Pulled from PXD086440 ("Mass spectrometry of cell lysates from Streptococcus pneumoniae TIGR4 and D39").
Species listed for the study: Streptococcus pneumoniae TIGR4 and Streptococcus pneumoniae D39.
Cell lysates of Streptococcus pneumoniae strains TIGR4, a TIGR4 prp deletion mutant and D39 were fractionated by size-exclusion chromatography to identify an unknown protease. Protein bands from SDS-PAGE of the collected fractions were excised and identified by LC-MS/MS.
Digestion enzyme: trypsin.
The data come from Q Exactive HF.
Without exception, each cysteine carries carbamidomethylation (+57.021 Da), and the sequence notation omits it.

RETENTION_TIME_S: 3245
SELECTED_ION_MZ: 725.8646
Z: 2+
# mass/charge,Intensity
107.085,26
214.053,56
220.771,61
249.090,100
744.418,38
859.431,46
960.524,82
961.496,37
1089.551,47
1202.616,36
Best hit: TM[+15.9949]LETDVVAQTAR
ID confidence: 0.90
PTMs: oxidation on M2
Theoretical neutral mass: 1449.7133 Da
Matched intensity: 50%
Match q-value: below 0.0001
Protein: Phosphate acyltransferase (plsX, Q04N31)
Position in protein: 313-325
Taxon: Streptococcus pneumoniae
Precursor neutral mass: 1449.715 Da
Residues whose order the peaks leave open: T1-M2, T5-R13
Ions assigned: b2+ (249.090); y9+ (960.524); y10+ (1089.551); y11+ (1202.616)